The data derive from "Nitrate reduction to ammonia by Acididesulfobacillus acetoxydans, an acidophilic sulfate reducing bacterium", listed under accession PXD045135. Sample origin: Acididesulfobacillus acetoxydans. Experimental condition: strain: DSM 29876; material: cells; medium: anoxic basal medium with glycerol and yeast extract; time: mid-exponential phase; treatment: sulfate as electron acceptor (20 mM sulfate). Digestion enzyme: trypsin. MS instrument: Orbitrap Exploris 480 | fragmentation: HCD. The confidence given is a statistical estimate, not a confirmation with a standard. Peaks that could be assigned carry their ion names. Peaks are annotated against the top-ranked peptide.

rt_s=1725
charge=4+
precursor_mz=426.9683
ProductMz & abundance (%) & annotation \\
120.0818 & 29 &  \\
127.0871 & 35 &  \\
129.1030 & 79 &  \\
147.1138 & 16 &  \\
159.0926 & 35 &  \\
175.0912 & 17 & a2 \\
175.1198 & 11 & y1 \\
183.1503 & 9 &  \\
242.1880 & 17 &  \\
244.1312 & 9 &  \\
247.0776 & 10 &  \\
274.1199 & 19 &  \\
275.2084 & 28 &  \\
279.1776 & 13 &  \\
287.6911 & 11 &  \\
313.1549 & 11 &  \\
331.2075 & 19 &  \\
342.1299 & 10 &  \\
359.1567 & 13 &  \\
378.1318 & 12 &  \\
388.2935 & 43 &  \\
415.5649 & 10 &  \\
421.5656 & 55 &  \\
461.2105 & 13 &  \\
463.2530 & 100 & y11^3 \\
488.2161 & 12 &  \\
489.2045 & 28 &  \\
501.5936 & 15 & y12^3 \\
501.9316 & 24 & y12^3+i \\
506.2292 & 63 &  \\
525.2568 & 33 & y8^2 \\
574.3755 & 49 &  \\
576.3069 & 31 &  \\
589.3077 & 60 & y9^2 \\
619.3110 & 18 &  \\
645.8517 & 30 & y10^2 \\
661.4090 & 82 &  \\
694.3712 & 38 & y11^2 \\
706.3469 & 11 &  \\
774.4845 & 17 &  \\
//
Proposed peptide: AMDPLKELMERTDR, high
Modified residues: none; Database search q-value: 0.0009; Protein match: Peptidase M29 aminopeptidase II (DEACI_1959, A0A8S0W925); Protein positions: 172-185; Protein's organism: Acididesulfobacillus acetoxydans; Neutral mass: 1703.844 Da; Order not fixed by the main ion series: A1-M2, E7-D13
Probable second peptide in the scan: KDDFLSWLKK [z=3] - y1 147.11, b2 244.13, y2 275.21, b3 359.16, y3 388.29, b4 506.23, y4 574.38, b5 619.31, y5 661.41, b6 706.35